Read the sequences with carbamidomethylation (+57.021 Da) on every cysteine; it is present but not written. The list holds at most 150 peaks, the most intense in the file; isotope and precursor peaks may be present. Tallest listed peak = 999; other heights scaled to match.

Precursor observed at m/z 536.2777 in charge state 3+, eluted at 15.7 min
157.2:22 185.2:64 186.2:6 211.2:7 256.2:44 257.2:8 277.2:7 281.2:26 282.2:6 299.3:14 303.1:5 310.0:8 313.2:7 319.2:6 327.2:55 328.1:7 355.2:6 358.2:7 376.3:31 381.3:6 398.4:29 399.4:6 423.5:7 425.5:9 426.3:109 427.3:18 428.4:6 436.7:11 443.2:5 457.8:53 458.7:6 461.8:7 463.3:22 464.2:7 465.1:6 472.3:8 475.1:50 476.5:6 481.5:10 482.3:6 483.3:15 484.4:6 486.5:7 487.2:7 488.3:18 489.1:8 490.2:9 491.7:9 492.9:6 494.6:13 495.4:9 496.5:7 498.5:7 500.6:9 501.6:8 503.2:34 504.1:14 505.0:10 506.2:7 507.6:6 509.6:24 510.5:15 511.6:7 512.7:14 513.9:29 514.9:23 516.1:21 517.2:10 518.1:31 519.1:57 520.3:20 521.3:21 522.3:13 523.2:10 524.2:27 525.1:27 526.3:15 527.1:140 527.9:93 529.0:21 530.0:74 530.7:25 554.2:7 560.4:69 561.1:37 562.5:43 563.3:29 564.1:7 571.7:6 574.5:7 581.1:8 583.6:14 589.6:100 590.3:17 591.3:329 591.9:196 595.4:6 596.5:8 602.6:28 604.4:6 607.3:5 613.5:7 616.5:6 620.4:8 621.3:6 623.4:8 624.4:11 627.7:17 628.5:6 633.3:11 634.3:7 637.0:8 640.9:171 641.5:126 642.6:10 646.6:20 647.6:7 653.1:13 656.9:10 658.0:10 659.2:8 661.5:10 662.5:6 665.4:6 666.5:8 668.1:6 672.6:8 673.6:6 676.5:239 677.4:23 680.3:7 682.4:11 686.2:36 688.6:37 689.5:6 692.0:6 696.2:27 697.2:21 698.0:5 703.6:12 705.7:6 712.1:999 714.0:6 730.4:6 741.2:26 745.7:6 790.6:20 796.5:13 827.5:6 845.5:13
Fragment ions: b2+ (185.2) | b3+ (256.2) | b4+ (327.2) | y3+ (376.3) | b5+ (426.3) | b5+ iso1 (427.3) | y10++ (591.3) | y11++ (640.9) | y12++ (676.5) | y13++ (712.1)
Top candidate: ALAAVGYDVEKNNSR
ID confidence: 99%
Mods: none | Molecular formula: C68H111N21O24 | Precursor mass error: +0.1 ppm | Backbone bonds with an ion: 5 of 14 | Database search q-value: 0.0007 | Measured neutral mass: 1605.811 Da | Residues the ladder does not order: A1-L2, G6-N12, N13-R15

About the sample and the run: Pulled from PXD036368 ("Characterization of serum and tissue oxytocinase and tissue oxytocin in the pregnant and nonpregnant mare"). Derived from Equus caballus. Protease for the digest: trypsin. Acquisition instrument: Orbitrap Fusion. Fragment masses are of low resolution, good to about 0.5 m/z.